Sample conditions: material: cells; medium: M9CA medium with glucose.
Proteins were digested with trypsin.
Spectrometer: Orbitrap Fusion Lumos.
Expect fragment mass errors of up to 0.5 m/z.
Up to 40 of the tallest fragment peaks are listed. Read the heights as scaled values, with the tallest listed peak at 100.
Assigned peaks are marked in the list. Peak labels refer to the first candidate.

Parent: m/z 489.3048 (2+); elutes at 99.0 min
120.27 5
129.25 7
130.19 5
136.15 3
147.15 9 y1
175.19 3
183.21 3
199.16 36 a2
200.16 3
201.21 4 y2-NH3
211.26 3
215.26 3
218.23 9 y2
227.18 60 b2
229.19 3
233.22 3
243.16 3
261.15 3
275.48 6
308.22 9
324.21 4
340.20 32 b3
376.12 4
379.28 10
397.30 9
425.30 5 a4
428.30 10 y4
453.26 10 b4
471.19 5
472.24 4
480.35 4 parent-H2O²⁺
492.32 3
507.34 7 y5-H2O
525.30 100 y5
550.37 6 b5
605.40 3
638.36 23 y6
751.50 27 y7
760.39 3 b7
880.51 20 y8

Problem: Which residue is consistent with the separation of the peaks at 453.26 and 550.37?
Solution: Difference 97.11, in line with proline (P) (residue mass 97.05).

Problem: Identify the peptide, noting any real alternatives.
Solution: PEILPPLAK
P(correct): 99%
Next best: -

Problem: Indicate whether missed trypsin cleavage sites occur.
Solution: Count: 0.

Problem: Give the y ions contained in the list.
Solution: y1, y2, y4, y5, y6, y7 and y8.

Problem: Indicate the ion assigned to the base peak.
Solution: At m/z 525.30 the ion is y5, which denotes the last 5 residues (PPLAK), charge 1+.

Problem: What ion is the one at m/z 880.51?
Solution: m/z 880.51: y8, the last 8 residues (EILPPLAK), charge 1+.